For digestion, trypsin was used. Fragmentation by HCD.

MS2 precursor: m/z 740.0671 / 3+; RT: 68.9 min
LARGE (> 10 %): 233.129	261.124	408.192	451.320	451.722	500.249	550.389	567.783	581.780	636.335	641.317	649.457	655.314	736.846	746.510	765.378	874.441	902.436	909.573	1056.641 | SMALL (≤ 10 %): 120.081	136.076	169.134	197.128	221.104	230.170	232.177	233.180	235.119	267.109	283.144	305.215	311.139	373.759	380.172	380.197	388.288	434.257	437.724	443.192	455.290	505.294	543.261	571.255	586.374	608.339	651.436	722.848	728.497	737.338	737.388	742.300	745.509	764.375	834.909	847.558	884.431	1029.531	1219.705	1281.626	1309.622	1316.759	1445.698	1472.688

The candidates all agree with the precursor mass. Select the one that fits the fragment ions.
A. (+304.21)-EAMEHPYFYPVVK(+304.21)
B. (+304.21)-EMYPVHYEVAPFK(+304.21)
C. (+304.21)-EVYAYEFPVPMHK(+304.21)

A.

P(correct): 99%
Fragment assignments: 451.320 is y1, 550.389 is y2, 649.457 is y3, 746.510 is y4, 373.759 is y4 2+, 909.573 is y5, 455.290 is y5 2+, 1056.641 is y6, 1219.705 is y7, 1316.759 is y8, 434.257 is b1, 505.294 is b2, 636.335 is b3, 765.378 is b4, 902.436 is b5, 451.722 is b5 2+, 500.249 is b6 2+, 581.780 is b7 2+, 1309.622 is b8, 655.314 is b8 2+, 1472.688 is b9, 736.846 is b9 2+, 834.909 is b11 2+, 728.497 is y4-H2O, 608.339 is a3, 874.441 is a5, 1281.626 is a8, 169.134 is int PV-CO, 197.128 is int PV, 233.129 is int PY-CO, 235.119 is int HP, 261.124 is int PY, 267.109 is int EH, 283.144 is int YF-CO, 311.139 is int YF, 408.192 is int PYF, 571.255 is int PYFY, 120.081 is Imm-F, 136.076 is Imm-Y, 305.215 is cleaved tag